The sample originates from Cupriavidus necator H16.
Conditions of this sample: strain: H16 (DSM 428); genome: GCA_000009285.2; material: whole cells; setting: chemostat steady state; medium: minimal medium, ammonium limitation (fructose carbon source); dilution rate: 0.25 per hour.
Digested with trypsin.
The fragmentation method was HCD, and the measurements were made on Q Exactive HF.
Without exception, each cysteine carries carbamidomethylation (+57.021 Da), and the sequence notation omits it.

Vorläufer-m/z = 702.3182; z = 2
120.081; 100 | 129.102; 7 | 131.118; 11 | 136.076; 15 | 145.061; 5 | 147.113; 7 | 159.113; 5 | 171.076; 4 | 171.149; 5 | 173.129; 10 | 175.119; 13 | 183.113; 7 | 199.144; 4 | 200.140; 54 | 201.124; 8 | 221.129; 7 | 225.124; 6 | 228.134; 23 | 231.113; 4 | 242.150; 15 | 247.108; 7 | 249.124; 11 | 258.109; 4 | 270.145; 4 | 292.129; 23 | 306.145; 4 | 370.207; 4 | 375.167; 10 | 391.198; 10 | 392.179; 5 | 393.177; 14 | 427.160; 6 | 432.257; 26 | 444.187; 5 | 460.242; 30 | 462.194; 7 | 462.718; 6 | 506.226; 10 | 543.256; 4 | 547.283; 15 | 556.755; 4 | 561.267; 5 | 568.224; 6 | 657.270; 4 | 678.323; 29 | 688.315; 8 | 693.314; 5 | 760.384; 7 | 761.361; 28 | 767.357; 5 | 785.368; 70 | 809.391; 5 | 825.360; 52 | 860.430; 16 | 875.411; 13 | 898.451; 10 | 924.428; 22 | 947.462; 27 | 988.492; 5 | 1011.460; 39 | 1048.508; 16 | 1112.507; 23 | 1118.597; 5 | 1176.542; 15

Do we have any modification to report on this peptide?
Yes (oxidation on M7).

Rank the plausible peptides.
{"SGFTSVM[+15.9949]MDGSLR": "98%"}

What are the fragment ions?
{"175.119": "y1+ +R", "432.257": "y4+ +GSL", "547.283": "y5+ +D", "678.323": "y6+ +M", "825.360": "y7+ +M[+15.9949]", "924.428": "y8+ +V", "462.718": "y8++", "1011.460": "y9+ +S", "1112.507": "y10+ +T", "556.755": "y10++", "145.061": "b2+ +SG", "292.129": "b3+ +F", "393.177": "b4+ +T", "761.361": "y7-CH4SO+", "860.430": "y8-CH4SO+", "947.462": "y9-CH4SO+", "1048.508": "y10-CH4SO+", "375.167": "b4-H2O+", "462.194": "b5-H2O+", "561.267": "b6-H2O+", "693.314": "prec-H2O++", "173.129": "int(SL-CO)", "183.113": "int(SL-H2O)", "201.124": "int(SL)", "221.129": "int(FT-CO)", "231.113": "int(FT-H2O)", "249.124": "int(FT)", "306.145": "int(GFT)", "120.081": "Imm-F"}
Probably co-isolated: NLYDLPPEEDAK (2+, m/z 702.34): y1+ 147.113, b2+ 228.134, b3+ 391.198, b4+ 506.226, y6+ 688.315, y7+ 785.368, y8+ 898.451, y10+ 1176.542